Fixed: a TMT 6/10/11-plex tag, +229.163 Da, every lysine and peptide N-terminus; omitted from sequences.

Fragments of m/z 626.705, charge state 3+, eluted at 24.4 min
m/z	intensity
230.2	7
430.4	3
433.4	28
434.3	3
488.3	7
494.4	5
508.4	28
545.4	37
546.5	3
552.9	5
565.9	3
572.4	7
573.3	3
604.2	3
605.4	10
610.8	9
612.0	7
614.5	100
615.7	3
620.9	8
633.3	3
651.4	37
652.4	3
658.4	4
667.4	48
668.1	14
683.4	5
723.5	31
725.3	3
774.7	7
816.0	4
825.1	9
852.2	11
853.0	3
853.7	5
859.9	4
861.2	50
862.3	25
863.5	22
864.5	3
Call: TVDLKPDW[Dioxidation]GK
Est. probability: 90%
Runners-up: none found
Modified residues: dioxidation on W8
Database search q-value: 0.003
From protein: Stress-induced-phosphoprotein 1 (STIP1, P31948)
Position in protein: 64-73
Protein's organism: Homo sapiens
Measured neutral mass: 1877.093 Da
Assigned peaks: b2 430.4, y2 433.4, y2 isotope 434.3, b5^2 508.4, b3 545.4, b3 isotope 546.5, b7-H2O^2 605.4, y6^2 610.8, b7^2 614.5, y3-H2O 633.3, y3 651.4, y3 isotope 652.4, b4 658.4, y7^2 667.4, b8^2 723.5, y9^2 774.7

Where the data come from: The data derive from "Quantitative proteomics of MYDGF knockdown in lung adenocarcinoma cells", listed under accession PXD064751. Sample origin: Homo sapiens. Enzymatic digestion was performed using trypsin. Instrument = Orbitrap Fusion Lumos; fragmentation = CID. Expect fragment mass errors of up to 0.5 m/z.